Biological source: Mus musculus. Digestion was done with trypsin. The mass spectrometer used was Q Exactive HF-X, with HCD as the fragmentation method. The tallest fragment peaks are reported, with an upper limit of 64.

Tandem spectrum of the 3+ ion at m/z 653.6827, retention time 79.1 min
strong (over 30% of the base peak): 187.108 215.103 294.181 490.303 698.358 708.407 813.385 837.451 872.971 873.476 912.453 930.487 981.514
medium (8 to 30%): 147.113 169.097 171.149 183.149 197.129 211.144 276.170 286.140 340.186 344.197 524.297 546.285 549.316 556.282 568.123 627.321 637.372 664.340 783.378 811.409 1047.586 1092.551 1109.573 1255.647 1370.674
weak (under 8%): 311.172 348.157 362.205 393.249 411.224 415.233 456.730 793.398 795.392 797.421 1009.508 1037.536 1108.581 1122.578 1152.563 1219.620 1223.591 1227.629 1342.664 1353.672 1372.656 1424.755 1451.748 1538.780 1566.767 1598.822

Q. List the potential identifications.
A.
#1 VDAANRLGDPLEAFPVFK | very strong, 99%

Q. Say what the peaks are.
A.
| m/z | ion |
|---|---|
| 147.113 | y1 |
| 294.181 | y2 |
| 393.249 | y3 |
| 197.129 | y3++ |
| 490.303 | y4 |
| 637.372 | y5 |
| 708.407 | y6 |
| 837.451 | y7 |
| 1047.586 | y9 |
| 524.297 | y9++ |
| 872.971 | y16++ |
| 930.487 | y17++ |
| 215.103 | b2 |
| 286.140 | b3 |
| 627.321 | b6 |
| 797.421 | b8 |
| 912.453 | b9 |
| 456.730 | b9++ |
| 1009.508 | b10 |
| 276.170 | y2-H2O |
| 187.108 | a2 |
| 981.514 | a10 |
| 183.149 | internal PL-CO |
| 211.144 | internal PL |
| 340.186 | internal PLE |
| 344.197 | internal FPV |
| 348.157 | internal EAF |
| 411.224 | internal PLEA |
| 415.233 | internal AFPV |
| 873.476 | y16++ iso1 |

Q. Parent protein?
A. N-alpha-acetyltransferase 40 (Naa40, Q8VE10), residues 29 to 46.

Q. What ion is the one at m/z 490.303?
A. The annotation at m/z 490.303 is y4, which stands for the last 4 residues (PVFK), charge 1+.

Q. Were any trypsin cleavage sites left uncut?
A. 1, namely after R6.

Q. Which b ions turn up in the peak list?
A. b2, b3, b6, b8, b9 and b10.